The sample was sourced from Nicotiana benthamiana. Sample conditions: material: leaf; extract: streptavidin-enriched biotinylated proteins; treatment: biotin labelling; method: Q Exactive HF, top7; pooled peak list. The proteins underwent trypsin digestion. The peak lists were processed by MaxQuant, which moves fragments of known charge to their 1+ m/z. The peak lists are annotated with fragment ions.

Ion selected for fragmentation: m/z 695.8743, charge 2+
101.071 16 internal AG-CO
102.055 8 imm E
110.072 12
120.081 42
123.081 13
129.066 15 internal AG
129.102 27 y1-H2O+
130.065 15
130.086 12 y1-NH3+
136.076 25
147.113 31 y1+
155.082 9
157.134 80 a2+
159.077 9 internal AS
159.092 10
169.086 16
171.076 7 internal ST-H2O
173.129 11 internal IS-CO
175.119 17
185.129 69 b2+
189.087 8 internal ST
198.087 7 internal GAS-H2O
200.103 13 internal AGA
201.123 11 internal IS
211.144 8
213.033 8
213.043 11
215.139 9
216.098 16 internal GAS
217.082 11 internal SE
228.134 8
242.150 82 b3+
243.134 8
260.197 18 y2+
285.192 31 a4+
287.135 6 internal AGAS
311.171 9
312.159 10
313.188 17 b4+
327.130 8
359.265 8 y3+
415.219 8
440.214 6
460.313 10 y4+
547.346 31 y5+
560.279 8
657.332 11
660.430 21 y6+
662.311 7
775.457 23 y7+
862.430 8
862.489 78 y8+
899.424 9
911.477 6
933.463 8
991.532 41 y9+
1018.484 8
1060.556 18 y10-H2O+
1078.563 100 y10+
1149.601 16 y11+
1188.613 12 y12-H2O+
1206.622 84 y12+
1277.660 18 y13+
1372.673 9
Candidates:
  LAGASESDISTVLK	firm
Precursor mass error: -0.8 ppm | Cleavages seen: 13 of 13 | Neutral mass: 1389.734 Da | Order not fixed by the main ion series: none